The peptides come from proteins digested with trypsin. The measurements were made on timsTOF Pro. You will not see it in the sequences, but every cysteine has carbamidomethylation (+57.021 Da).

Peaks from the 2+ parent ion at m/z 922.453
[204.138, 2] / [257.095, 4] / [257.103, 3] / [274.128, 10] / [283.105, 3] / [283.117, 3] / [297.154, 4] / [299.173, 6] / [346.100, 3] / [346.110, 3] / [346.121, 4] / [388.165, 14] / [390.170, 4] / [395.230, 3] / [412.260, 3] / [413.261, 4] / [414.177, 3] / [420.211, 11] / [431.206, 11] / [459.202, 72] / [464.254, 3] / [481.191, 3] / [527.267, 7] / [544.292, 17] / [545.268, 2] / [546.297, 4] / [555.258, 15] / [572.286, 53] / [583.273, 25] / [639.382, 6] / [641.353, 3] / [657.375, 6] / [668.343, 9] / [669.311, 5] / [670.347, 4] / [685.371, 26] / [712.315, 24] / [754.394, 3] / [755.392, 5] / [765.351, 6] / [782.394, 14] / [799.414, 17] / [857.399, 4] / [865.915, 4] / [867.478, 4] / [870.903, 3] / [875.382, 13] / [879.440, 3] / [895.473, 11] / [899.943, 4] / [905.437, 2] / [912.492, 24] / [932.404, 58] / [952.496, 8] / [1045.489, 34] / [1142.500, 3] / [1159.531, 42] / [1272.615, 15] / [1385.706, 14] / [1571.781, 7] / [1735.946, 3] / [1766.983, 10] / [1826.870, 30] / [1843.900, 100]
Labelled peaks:
204.138: y2
420.211: y4
583.273: y5
712.315: y6
875.382: y7
932.404: y8
1045.489: y9
1159.531: y10
1272.615: y11
1385.706: y12
865.915: y15(2+)
388.165: b3
459.202: b4
572.286: b5
685.371: b6
799.414: b7
912.492: b8
1142.500: y10-17
857.399: y15-17(2+)
555.258: b5-17
668.343: b6-17
782.394: b7-17
895.473: b8-17
952.496: b9-17
431.206: a4
544.292: a5
657.375: a6
1843.900: parent
299.173: int(NAI)
346.121: int(CNA)
412.260: int(NAIL)
Shortlist: {"LCNAILNLGYEYTDGK": "99%"}
PTMs: only the fixed ones | Formula: C81H126N20O27S | Theoretical neutral mass: 1842.8822 Da | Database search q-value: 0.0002 | Neutral mass: 1842.891 Da